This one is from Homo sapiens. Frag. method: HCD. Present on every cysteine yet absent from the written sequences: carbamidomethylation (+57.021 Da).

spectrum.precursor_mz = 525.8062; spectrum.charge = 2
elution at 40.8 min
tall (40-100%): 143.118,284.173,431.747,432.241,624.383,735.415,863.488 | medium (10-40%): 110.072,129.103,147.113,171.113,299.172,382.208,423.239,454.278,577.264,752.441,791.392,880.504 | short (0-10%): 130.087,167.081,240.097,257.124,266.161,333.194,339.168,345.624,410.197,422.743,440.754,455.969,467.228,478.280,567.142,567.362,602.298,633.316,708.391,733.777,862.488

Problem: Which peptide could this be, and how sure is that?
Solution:
1) GLQQGIGLHK [very strong, 99%]

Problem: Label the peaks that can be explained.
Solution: 110.07: immonium H; 129.10: y1-H2O; 130.09: y1-NH3; 143.12: a2; 147.11: y1; 171.11: b2; 257.12: int QQ; 266.16: y2-H2O; 284.17: y2; 299.17: b3; 432.24: y8-NH3(2+); 440.75: y8(2+); 454.28: y4; 467.23: b5-NH3; 567.36: y5; 624.38: y6; 735.42: y7-NH3; 752.44: y7; 880.50: y8

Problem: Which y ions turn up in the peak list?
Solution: y1, y2, y4, y5, y6, y7 and y8.

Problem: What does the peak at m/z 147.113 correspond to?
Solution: Ion: y1. m/z: 147.113. Corresponds to the last residue (K), charge 1+.

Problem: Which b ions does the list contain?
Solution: b2 and b3.

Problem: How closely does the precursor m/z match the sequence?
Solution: Calculated m/z 525.8064 implies an error of -0.3 ppm.